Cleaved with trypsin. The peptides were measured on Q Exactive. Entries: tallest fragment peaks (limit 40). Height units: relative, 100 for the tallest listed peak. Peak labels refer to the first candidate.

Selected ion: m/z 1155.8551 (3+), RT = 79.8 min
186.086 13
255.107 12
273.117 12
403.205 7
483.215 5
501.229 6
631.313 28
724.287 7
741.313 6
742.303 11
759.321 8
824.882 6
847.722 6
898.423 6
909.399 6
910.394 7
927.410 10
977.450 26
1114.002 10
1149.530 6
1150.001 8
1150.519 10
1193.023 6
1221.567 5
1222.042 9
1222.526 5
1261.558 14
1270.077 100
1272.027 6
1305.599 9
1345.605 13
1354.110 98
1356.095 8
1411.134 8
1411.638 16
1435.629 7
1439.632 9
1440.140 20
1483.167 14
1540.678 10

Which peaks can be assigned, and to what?
403.205 = y3 +NNR, 631.313 = y5 +VE, 909.399 = y7 +YD, 1435.629 = y12, 824.882 = y14²⁺ +GR, 898.423 = y15²⁺ +F, 977.450 = y17²⁺ +SA, 1114.002 = y20²⁺ +GTD, 1149.530 = y21²⁺ +A, 1193.023 = y22²⁺ +S, 1270.077 = y24²⁺ +PG, 1305.599 = y25²⁺ +A, 1354.110 = y26²⁺ +P, 1411.134 = y27²⁺ +N, 1439.632 = y28²⁺ +G, 1483.167 = y29²⁺ +S, 1540.678 = y30²⁺ +D, 186.086 = b2 +GQ, 273.117 = b3 +S, 501.229 = b5 +LD, 759.321 = b8 +SGN, 927.410 = b10 +PA, 1261.558 = y24-NH3²⁺, 1345.605 = y26-NH3²⁺, 255.107 = b3-H2O, 483.215 = b5-H2O, 741.313 = b8-H2O, 742.303 = b8-NH3, 910.394 = b10-NH3, 1150.519 = b13-H2O, 1222.526 = b14-NH3, 1411.638 = y27²⁺ 13C, 1440.140 = y28²⁺ 13C

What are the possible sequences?
GQSLDSGNPAPGSAGTDSAFGRPNEVSYDVENNR, 99%